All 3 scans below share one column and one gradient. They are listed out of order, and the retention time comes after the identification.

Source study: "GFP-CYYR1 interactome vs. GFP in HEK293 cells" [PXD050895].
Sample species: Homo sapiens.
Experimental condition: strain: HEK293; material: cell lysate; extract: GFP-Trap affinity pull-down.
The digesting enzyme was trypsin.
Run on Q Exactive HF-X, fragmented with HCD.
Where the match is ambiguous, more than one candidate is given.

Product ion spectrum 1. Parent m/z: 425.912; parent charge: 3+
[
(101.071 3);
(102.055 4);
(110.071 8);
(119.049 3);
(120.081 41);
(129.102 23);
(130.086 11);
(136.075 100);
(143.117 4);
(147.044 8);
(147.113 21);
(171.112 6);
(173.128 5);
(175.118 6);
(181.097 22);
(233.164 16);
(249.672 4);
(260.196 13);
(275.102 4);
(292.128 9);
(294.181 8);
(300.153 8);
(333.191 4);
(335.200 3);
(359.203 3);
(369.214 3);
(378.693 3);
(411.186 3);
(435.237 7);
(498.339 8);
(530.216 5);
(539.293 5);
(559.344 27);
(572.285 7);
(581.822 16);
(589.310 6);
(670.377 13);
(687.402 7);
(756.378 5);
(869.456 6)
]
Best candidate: IGHRYIEIFK
Estimated confidence: 95%
Other possibilities: -
Ions assigned:
[
(101.071 3) (unassigned);
(102.055 4) (imm E);
(110.071 8) (imm H);
(119.049 3) (unassigned);
(120.081 41) (imm F);
(129.102 23) (y1-H2O+);
(130.086 11) (y1-NH3+);
(136.075 100) (imm Y);
(143.117 4) (a2+);
(147.044 8) (unassigned);
(147.113 21) (y1+);
(171.112 6) (b2+);
(173.128 5) (unassigned);
(175.118 6) (unassigned);
(181.097 22) (unassigned);
(233.164 16) (unassigned);
(249.672 4) (unassigned);
(260.196 13) (unassigned);
(275.102 4) (unassigned);
(292.128 9) (unassigned);
(294.181 8) (y2+);
(300.153 8) (unassigned);
(333.191 4) (unassigned);
(335.200 3) (unassigned);
(359.203 3) (unassigned);
(369.214 3) (unassigned);
(378.693 3) (unassigned);
(411.186 3) (unassigned);
(435.237 7) (b7++);
(498.339 8) (unassigned);
(530.216 5) (unassigned);
(539.293 5) (unassigned);
(559.344 27) (unassigned);
(572.285 7) (unassigned);
(581.822 16) (y9++);
(589.310 6) (unassigned);
(670.377 13) (unassigned);
(687.402 7) (unassigned);
(756.378 5) (unassigned);
(869.456 6) (b7+)
]
RT: 37.1 min

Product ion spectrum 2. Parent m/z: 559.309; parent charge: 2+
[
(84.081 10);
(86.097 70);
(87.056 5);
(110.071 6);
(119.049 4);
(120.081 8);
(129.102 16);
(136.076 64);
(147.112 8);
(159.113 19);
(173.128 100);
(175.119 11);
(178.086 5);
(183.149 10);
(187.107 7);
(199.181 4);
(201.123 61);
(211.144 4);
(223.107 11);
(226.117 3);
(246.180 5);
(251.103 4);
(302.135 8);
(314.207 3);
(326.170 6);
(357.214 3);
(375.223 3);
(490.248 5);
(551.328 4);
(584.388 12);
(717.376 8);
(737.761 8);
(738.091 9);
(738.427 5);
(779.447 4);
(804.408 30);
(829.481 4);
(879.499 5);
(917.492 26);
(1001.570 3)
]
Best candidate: SLLSNLDEVK
Estimated confidence: 99%
Other possibilities: -
Ions assigned:
[
(84.081 10) (imm K-NH3);
(86.097 70) (imm L/I);
(87.056 5) (imm N);
(110.071 6) (unassigned);
(119.049 4) (unassigned);
(120.081 8) (unassigned);
(129.102 16) (y1-H2O+);
(136.076 64) (unassigned);
(147.112 8) (y1+);
(159.113 19) (unassigned);
(173.128 100) (a2+);
(175.119 11) (unassigned);
(178.086 5) (unassigned);
(183.149 10) (unassigned);
(187.107 7) (unassigned);
(199.181 4) (unassigned);
(201.123 61) (b2+);
(211.144 4) (unassigned);
(223.107 11) (unassigned);
(226.117 3) (unassigned);
(246.180 5) (y2+);
(251.103 4) (unassigned);
(302.135 8) (unassigned);
(314.207 3) (b3+);
(326.170 6) (unassigned);
(357.214 3) (y3-H2O+);
(375.223 3) (y3+);
(490.248 5) (y4+);
(551.328 4) (unassigned);
(584.388 12) (unassigned);
(717.376 8) (y6+);
(737.761 8) (unassigned);
(738.091 9) (unassigned);
(738.427 5) (unassigned);
(779.447 4) (unassigned);
(804.408 30) (y7+);
(829.481 4) (unassigned);
(879.499 5) (unassigned);
(917.492 26) (y8+);
(1001.570 3) (unassigned)
]
RT: 59.1 min

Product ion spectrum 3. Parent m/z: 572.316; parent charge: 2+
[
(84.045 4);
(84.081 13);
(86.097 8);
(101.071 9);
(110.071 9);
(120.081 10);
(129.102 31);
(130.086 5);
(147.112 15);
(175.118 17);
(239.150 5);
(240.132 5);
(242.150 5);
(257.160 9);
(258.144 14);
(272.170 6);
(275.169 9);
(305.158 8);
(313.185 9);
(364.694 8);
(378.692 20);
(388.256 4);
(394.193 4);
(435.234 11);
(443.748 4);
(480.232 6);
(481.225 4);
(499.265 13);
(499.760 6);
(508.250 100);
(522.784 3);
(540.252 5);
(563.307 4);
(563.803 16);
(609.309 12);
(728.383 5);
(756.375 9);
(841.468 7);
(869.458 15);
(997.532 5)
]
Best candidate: VRESHFLQK
Estimated confidence: 99%
Other possibilities: -
Ions assigned:
[
(84.045 4) (imm E-H2O);
(84.081 13) (imm K-NH3);
(86.097 8) (imm L/I);
(101.071 9) (imm Q);
(110.071 9) (imm H);
(120.081 10) (imm F);
(129.102 31) (y1-H2O+);
(130.086 5) (y1-NH3+);
(147.112 15) (y1+);
(175.118 17) (unassigned);
(239.150 5) (b2-NH3+);
(240.132 5) (unassigned);
(242.150 5) (int LQ);
(257.160 9) (y2-H2O+);
(258.144 14) (y2-NH3+);
(272.170 6) (unassigned);
(275.169 9) (y2+);
(305.158 8) (b5++);
(313.185 9) (unassigned);
(364.694 8) (unassigned);
(378.692 20) (b6++);
(388.256 4) (y3+);
(394.193 4) (unassigned);
(435.234 11) (b7++);
(443.748 4) (unassigned);
(480.232 6) (unassigned);
(481.225 4) (unassigned);
(499.265 13) (b8++);
(499.760 6) (unassigned);
(508.250 100) (unassigned);
(522.784 3) (y8++);
(540.252 5) (unassigned);
(563.307 4) (parent-H2O++);
(563.803 16) (parent-NH3++);
(609.309 12) (b5+);
(728.383 5) (a6+);
(756.375 9) (b6+);
(841.468 7) (a7+);
(869.458 15) (b7+);
(997.532 5) (b8+)
]
RT: 20.0 min